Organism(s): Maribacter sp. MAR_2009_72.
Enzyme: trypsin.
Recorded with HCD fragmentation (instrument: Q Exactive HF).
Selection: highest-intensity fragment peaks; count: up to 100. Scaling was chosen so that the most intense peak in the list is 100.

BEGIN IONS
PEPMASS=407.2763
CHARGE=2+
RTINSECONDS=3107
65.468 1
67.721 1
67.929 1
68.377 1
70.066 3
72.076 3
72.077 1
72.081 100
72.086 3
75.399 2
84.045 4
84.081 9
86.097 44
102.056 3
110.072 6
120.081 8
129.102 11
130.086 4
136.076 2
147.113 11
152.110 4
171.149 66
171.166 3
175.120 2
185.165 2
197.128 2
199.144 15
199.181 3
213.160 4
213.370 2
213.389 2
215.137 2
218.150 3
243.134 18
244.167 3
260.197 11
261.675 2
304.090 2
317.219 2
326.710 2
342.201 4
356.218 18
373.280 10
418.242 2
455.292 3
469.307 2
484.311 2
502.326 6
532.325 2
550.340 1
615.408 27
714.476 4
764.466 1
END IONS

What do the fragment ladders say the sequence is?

In neutral form, the 2+ precursor at m/z 407.2763 has a mass of 812.538 Da.

The y ions, taken from the C-terminus, build up from water plus a proton (19.018):
y1 147.113: +128.095 = K
y2 260.197: +113.084 = L/I
y3 373.280: +113.083 = L/I
y4 502.326: +129.046 = E
y5 615.408: +113.082 = L/I
y6 714.476: +99.068 = V
MH+ exceeds the last y ion by 99.07, corresponding to V

The assignment is VVLELLK, and calculation gives its mass as 812.537 Da. The masses do not tell L from I, so that choice is not read from the ladders.

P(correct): 99%
Explained peaks: 72.081 imm. V, 84.045 imm. E-H2O, 84.081 imm. K-NH3, 86.097 imm. L/I, 102.056 imm. E, 129.102 y1-H2O, 130.086 y1-NH3, 147.113 y1, 171.149 a2, 185.165 int VL-CO, 199.144 b2, 213.160 int VL, 215.137 int LE-CO, 243.134 int LE, 260.197 y2, 342.201 int VLE, 356.218 int LEL, 373.280 y3, 484.311 y4-H2O, 502.326 y4, 615.408 y5, 714.476 y6